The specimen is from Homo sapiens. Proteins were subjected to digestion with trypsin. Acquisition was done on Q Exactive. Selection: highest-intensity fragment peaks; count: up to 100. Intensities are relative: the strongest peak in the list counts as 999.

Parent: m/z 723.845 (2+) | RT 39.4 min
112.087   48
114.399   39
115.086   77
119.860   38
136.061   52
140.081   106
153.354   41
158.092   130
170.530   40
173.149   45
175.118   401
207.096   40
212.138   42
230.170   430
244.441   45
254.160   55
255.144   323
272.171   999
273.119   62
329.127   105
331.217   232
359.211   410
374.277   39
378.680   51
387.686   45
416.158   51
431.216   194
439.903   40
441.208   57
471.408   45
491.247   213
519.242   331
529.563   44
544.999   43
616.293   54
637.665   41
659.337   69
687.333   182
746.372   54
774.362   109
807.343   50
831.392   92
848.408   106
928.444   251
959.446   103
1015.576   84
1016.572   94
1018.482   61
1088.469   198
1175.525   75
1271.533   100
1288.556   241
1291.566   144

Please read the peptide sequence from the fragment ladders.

Precursor at m/z 723.845 and 2+, hence neutral mass 1445.675 Da.

From a start of water plus a proton (19.018), the y ions read from the C-terminal end:
y1 175.118: +156.100 = R
y2 272.171: +97.053 = P
y? 928.444: +656.273 = an open gap
y? 1088.469: +160.025 = C(+57.02)
From the end of the y ladder to the whole peptide (MH+): 358.21 = E with the terminal +229.16

b series read N-terminus first; origin at a proton (1.007):
b1 359.211: +358.204 = E with the terminal +229.16
b2 519.242: +160.031 = C(+57.02)
b3 616.293: +97.051 = P
b4 687.333: +71.040 = A
b5 774.362: +87.029 = S
b6 831.392: +57.030 = G
b7 959.446: +128.054 = Q
b9 1175.525: +216.079 = a gap that may be D + T, or E + S (this step gives no order)
Going from the last b ion to the whole peptide (MH+ minus water): 253.15 = a gap that may be P + R (this step gives no order)

What the steps support is (tmt)-EC(cam)PASGQ(216.079 Da)PR; they leave the rest open.

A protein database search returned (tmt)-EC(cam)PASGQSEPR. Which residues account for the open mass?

216.079 = SE (calculated 216.075)
Calculated mass 1445.677 Da; observed 1445.675 Da.

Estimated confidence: very high
Assigned peaks:
y2 272.171
tag ion 230.170
b1 359.211
y1 175.118
b2 519.242
y2-NH3 255.144
y9 928.444
a1 331.217
a2 491.247
y10 1088.469
b4 687.333
y1-NH3 158.092
b5 774.362
int. C(cam)PA 329.127
b7 959.446
b6 831.392
b9 1175.525
a4 659.337
int. SGQ 273.119
int. PASGQ 441.208
y2-H2O 254.160
a5 746.372
b3 616.293
int. C(cam)PAS 416.158
imm R-NH3 112.087